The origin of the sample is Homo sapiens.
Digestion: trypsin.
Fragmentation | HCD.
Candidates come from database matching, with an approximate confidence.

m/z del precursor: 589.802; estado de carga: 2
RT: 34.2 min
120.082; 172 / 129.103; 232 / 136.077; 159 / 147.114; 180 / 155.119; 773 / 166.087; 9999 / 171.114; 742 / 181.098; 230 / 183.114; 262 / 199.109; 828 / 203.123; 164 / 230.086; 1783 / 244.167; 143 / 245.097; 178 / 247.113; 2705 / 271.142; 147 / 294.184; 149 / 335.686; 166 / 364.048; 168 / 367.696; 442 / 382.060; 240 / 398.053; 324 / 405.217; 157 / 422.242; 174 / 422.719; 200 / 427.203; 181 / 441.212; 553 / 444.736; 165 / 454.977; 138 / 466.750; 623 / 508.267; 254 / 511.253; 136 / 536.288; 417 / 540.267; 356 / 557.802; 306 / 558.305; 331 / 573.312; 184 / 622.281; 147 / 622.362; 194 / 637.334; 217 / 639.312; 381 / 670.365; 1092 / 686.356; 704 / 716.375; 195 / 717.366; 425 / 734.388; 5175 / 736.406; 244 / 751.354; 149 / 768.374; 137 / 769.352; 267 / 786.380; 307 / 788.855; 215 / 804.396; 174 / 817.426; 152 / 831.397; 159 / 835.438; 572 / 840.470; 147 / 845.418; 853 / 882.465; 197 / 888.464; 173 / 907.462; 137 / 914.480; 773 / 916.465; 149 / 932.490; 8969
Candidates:
1. VM(ox)PTPTNQFK (99%)
Mods: oxidation on M2; Formula: C52H83N13O16S; Monoisotopic mass: 1177.5801 Da; Matched intensity: 57%; Protein: G2 and S phase-expressed protein 1 (GTSE1, Q9NYZ3); Observed mass: 1177.589 Da; Order taken from the database: none
Peak identities: 147.114 [y1], 294.184 [y2], 422.242 [y3], 536.288 [y4], 637.334 [y5], 734.388 [y6], 367.696 [y6++], 835.438 [y7], 932.490 [y8], 466.750 [y8++], 540.267 [y9++], 247.113 [b2], 129.103 [y1-H2O], 405.217 [y3-NH3], 716.375 [y6-H2O], 717.366 [y6-NH3], 817.426 [y7-H2O], 914.480 [y8-H2O], 508.267 [y9-CH4SO++], 183.114 [b2-CH4SO], 427.203 [b4-H2O], 557.802 [p-CH4SO++], 171.114 [internal PT-CO], 181.098 [internal PT-H2O], 199.109 [internal PT], 245.097 [internal M(ox)P], 441.212 [internal PTNQ], 511.253 [internal PTPTN], 639.312 [internal PTPTNQ], 120.082 [imm F], 558.305 [p-CH4SO++ iso1]